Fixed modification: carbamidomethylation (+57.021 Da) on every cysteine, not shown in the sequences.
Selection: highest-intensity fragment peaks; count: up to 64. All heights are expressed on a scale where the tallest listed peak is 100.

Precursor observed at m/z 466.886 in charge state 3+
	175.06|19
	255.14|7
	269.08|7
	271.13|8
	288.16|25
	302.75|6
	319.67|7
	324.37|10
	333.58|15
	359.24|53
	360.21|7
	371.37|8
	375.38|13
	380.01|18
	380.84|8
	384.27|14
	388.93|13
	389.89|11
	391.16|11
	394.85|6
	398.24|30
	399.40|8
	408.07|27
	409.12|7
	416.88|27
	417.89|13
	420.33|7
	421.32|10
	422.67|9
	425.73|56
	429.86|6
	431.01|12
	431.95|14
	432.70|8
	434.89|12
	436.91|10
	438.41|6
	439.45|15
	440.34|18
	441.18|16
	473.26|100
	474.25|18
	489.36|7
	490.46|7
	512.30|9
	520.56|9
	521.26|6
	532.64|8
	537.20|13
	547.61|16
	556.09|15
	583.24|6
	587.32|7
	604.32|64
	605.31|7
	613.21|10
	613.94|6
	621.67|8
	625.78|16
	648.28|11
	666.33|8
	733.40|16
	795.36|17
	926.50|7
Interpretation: (fo)-KNHEEEMNALR (0.45); or K(fo)NHEEEMNALR (0.45)
Too few site-determining ions to place the modification firmly.
Ions assigned (top candidate):
	175.06|19 = y1
	255.14|7 = ?
	269.08|7 = b4++
	271.13|8 = b2
	288.16|25 = y2
	302.75|6 = y5++
	319.67|7 = ?
	324.37|10 = ?
	333.58|15 = b5++
	359.24|53 = y3
	360.21|7 = y3 13C
	371.37|8 = ?
	375.38|13 = ?
	380.01|18 = ?
	380.84|8 = ?
	384.27|14 = ?
	388.93|13 = ?
	389.89|11 = ?
	391.16|11 = b3-NH3
	394.85|6 = ?
	398.24|30 = b6++
	399.40|8 = ?
	408.07|27 = b3
	409.12|7 = b3 13C
	416.88|27 = ?
	417.89|13 = ?
	420.33|7 = ?
	421.32|10 = ?
	422.67|9 = ?
	425.73|56 = ?
	429.86|6 = ?
	431.01|12 = ?
	431.95|14 = y7++
	432.70|8 = ?
	434.89|12 = ?
	436.91|10 = ?
	438.41|6 = ?
	439.45|15 = ?
	440.34|18 = ?
	441.18|16 = ?
	473.26|100 = y4
	474.25|18 = y4 13C
	489.36|7 = ?
	490.46|7 = ?
	512.30|9 = ?
	520.56|9 = b8++
	521.26|6 = ?
	532.64|8 = ?
	537.20|13 = b4
	547.61|16 = ?
	556.09|15 = ?
	583.24|6 = ?
	587.32|7 = y5-NH3
	604.32|64 = y5
	605.31|7 = y5 13C
	613.21|10 = ?
	613.94|6 = ?
	621.67|8 = y10++
	625.78|16 = ?
	648.28|11 = b5-H2O
	666.33|8 = b5
	733.40|16 = y6
	795.36|17 = b6
	926.50|7 = ?

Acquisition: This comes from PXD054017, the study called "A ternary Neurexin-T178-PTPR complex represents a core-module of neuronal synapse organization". The study's record names Mus musculus and Rattus norvegicus. Conditions of this sample: material: brain membrane fraction; genotype: HA-NLGN1 knock-in; treatment: affinity purification with anti-HA-NLGN1; method: Orbitrap Elite, CID top10. The peptides come from proteins digested with trypsin. MS2 resolution: low (0.5 m/z tolerance).